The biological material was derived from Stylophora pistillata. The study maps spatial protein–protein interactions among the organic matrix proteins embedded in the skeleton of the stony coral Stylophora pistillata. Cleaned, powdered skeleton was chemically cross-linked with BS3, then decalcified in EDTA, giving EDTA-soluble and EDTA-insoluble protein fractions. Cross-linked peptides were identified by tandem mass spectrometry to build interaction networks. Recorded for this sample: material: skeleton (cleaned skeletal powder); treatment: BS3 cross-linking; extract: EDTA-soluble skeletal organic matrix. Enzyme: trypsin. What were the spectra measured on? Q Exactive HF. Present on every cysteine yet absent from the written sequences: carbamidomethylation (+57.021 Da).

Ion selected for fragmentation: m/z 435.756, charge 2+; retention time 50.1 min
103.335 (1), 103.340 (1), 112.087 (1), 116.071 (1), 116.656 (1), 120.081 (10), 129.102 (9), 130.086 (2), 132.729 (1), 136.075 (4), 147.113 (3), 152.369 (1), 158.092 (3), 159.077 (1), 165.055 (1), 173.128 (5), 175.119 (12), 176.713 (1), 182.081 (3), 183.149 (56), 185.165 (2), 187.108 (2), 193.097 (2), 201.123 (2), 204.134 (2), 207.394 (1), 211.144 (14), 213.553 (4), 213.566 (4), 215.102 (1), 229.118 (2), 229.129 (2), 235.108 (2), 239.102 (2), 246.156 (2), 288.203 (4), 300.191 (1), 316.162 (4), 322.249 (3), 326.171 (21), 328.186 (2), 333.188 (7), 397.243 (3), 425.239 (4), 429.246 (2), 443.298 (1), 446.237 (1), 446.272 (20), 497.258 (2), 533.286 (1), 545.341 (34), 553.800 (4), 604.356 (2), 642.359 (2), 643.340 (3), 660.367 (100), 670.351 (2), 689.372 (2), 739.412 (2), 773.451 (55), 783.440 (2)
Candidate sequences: {"PLDVISAR": "99%"}
Mods: none; Monoisotopic mass: 869.4971 Da; Share of listed intensity explained: 82%; Cleavages seen: 7 of 7; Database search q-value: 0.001; Protein's organism: Stylophora pistillata; Termini: one end was not made by the enzyme; Order taken from the database: none
Annotated peaks:
- y1 +R, 175.119
- y2 +A, 246.156
- y3 +S, 333.188
- y4 +I, 446.272
- y5 +V, 545.341
- y6 +D, 660.367
- y7 +L, 773.451
- b2 +PL, 211.144
- b3 +D, 326.171
- b4 +V, 425.239
- y1-NH3, 158.092
- y2-NH3, 229.129
- y3-NH3, 316.162
- y4-NH3, 429.246
- y6-H2O, 642.359
- y6-NH3, 643.340
- a2, 183.149
- a4, 397.243
- internal-SA, 159.077
- internal-IS-CO, 173.128
- internal-DV-CO, 187.108
- internal-IS, 201.123
- internal-DV, 215.102
- internal-LD, 229.118
- internal-VIS, 300.191
- internal-LDV, 328.186
- imm R-NH3, 112.087